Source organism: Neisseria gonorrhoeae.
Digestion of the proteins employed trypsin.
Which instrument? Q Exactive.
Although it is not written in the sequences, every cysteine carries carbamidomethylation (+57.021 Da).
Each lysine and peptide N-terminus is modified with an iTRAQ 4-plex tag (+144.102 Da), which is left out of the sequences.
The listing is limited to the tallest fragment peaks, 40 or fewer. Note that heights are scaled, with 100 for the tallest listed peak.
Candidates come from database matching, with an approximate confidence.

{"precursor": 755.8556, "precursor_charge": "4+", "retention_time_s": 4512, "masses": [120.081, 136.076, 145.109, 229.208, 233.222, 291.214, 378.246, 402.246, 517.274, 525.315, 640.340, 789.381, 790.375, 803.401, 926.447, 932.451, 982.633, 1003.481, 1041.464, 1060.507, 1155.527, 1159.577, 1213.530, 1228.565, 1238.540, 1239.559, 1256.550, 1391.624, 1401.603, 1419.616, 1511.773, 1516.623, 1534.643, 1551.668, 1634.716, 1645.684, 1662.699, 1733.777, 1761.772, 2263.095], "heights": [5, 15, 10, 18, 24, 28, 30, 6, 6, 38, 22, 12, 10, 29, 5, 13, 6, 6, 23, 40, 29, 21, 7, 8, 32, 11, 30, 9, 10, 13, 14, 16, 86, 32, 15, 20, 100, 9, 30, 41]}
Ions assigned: 120.081 -> imm F | 136.076 -> imm Y | 145.109 -> intact tag | 291.214 -> y1 | 378.246 -> y2 | 402.246 -> b3 | 517.274 -> b4 | 525.315 -> y3 | 640.340 -> y4 | 789.381 -> b7 | 803.401 -> y5 | 926.447 -> b8 | 932.451 -> y6 | 1003.481 -> y7 | 1041.464 -> b9 | 1060.507 -> y8 | 1155.527 -> b10 | 1159.577 -> y9 | 1228.565 -> a11 | 1238.540 -> b11-H2O | 1256.550 -> b11 | 1391.624 -> a12 | 1401.603 -> b12-H2O | 1419.616 -> b12 | 1516.623 -> b13-H2O | 1534.643 -> b13 | 1634.716 -> a14 | 1645.684 -> b14-NH3 | 1662.699 -> b14 | 1733.777 -> a15 | 1761.772 -> b15
Suggested sequence: GTVDSANHDNTYDQVVVGAEYDFSK picked at isotope +1 (highly likely, 85%)
Molecular formula: C125[13C]6H195N33[15N]2O47
Calculated mass: 3018.4087 Da
Neutral mass: 3019.393 Da (M+1 peak)
Order not fixed by the main ion series: G1-V3, S5-N7